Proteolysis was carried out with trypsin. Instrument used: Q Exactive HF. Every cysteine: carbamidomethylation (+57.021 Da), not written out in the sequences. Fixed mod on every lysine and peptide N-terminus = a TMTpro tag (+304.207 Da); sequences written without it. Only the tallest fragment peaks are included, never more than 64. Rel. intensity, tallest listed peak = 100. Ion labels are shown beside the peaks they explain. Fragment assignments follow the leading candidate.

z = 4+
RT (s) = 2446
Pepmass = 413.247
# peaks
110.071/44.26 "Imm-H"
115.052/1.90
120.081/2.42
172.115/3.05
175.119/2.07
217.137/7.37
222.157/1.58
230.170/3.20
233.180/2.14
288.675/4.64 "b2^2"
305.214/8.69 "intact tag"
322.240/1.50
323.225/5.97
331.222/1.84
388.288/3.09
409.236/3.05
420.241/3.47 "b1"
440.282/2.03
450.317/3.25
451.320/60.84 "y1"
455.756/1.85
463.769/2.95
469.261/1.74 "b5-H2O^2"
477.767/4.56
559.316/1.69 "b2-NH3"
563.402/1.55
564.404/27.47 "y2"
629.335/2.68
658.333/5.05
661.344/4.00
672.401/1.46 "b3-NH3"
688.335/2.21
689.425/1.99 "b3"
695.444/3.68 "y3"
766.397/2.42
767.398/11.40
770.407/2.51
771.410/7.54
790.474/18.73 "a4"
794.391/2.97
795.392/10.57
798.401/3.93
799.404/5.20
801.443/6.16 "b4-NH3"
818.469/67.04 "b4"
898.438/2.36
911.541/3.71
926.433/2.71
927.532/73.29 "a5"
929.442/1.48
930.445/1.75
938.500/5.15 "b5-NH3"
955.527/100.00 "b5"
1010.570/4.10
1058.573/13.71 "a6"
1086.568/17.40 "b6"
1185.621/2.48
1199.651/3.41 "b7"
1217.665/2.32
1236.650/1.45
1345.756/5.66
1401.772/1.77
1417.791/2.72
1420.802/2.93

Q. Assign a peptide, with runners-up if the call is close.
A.
1. DRLEHMLK - 99%

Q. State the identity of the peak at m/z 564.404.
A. The identity of the m/z 564.404 peak is y2: the last 2 residues (LK), charge 1+.

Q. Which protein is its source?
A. Asparaginyl-tRNA synthetase (Nars2, A0A8I6A5J1), residues 308 to 315 (shared; other genes: 1).

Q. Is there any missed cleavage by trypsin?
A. 1, namely after R2.

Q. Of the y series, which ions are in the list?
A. y1, y2 and y3.